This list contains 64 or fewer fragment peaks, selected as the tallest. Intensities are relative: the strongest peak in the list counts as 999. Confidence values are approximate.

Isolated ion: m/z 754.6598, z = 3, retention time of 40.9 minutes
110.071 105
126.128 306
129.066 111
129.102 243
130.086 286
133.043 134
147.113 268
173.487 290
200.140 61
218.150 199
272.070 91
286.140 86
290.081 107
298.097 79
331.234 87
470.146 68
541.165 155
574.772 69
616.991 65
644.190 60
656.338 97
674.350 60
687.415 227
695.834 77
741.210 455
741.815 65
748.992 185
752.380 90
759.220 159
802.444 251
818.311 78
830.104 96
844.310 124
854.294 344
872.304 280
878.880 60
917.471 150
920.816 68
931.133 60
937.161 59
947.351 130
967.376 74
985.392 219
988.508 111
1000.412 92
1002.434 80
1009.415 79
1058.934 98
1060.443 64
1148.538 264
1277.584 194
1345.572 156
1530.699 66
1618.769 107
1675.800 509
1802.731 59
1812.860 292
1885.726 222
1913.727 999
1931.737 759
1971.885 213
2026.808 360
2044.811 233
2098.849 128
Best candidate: SFSANMMEESEM[+15.9949]C[+57.0215]AVPGGLAK
ID confidence: tentative
Precursor neutral mass: 2260.958 Da
Annotation:
147.11: y1
218.15: y2
331.23: y3
1148.54: y11
574.77: y11²⁺
1931.74: b18
2044.81: b19
129.10: y1-H2O
130.09: y1-NH3
200.14: y2-H2O
1913.73: b18-H2O
2026.81: b19-H2O
133.04: C(cam) immonium

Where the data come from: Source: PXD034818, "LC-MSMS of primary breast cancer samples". The sample comes from Homo sapiens. The sample: material: primary breast tumour tissue; clinical group: triple-negative breast cancer; treatment: none (no chemotherapy before resection); extract: MHC class I-associated peptides. Enzyme used for proteolysis: trypsin. Tandem mass spectra were obtained on Orbitrap Fusion.